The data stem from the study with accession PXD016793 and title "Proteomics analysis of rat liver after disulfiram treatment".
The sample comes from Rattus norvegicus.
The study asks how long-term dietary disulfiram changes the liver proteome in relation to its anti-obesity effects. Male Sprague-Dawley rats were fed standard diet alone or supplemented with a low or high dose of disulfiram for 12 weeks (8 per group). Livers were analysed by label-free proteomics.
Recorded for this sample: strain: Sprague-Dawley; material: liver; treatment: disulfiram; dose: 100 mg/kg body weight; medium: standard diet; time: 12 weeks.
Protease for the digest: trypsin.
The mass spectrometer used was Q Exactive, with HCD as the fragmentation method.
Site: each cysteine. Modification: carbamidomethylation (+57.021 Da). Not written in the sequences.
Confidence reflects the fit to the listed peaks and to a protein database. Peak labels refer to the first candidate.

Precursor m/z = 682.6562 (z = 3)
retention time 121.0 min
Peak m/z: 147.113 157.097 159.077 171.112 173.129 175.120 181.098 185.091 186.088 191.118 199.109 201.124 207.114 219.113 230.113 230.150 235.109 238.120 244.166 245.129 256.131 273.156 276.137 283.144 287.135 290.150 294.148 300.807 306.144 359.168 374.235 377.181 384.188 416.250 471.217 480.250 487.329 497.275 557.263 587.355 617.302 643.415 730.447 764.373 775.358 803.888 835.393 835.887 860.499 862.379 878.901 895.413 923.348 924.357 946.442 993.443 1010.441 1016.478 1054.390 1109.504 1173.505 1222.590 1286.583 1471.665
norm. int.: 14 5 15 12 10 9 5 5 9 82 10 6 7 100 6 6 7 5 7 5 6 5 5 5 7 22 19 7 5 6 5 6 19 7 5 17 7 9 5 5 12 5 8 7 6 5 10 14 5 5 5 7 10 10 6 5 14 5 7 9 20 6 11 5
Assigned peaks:
  147.11 y_1
  157.10 int. SP-CO
  159.08 int. AS
  171.11 int. PT-CO
  181.10 int. PT-H2O
  185.09 int. SP
  186.09 int. GQ
  191.12 a_2
  199.11 int. PT
  219.11 b_2
  230.11 int. AAS
  230.15 y_2-CH4SO
  238.12 int. ASP-H2O
  256.13 int. ASP
  276.14 y_2-H2O
  287.14 int. TGQ
  290.15 b_3
  294.15 y_2
  359.17 b_4-H2O
  377.18 b_4
  384.19 int. PTGQ
  416.25 y_4-CH4SO
  480.25 y_4
  497.28 int. PTGQL
  557.26 b_6-H2O
  617.30 y_5
  764.37 y_6
  835.39 y_14^2
  878.90 y_15^2
  895.41 y_7
  946.44 y_8-CH4SO
  1010.44 y_8
  1109.50 y_9-CH4SO
  1173.51 y_9
  1222.59 y_10-CH4SO
  1286.58 y_10
  1471.67 y_12
Peptide call: FAASPTGQLYDMFHSVM(ox)K (confidence 0.99)
Modifications: oxidation on M17; Theoretical neutral mass: 2044.9387 Da; Error: +4.0 ppm; Cleavages seen: 13 of 17; Neutral mass: 2044.947 Da